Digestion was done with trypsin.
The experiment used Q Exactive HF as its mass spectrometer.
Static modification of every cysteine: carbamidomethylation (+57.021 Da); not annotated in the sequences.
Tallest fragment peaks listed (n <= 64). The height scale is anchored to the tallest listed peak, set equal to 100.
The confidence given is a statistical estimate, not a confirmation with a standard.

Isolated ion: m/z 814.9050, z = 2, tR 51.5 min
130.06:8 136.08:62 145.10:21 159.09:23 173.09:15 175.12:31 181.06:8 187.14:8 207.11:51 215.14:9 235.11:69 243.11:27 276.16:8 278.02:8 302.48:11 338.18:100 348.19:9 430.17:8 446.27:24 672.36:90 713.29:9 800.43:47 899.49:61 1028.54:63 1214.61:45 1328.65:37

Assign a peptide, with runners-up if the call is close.
TAQNWEVQPEGLTR
Estimated probability: 0.99

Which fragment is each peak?
145.10 -> a2; 159.09 -> Imm-W; 173.09 -> b2; 175.12 -> y1; 187.14 -> internal LT-CO; 215.14 -> internal LT; 243.11 -> internal QN; 276.16 -> y2; 430.17 -> internal NWE; 446.27 -> y4; 672.36 -> y6; 713.29 -> b6-NH3; 800.43 -> y7; 899.49 -> y8; 1028.54 -> y9; 1214.61 -> y10; 1328.65 -> y11

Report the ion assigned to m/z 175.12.
m/z 175.12 is due to y1, that is, the last residue (R), charge 1+.

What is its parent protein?
Beta-glucosidase (F6W70_11570, A0AAD3X0G4, Microbacterium maritypicum), residues 349 to 362; the same sequence is also encoded elsewhere (other genes: 3).

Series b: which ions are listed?
b2.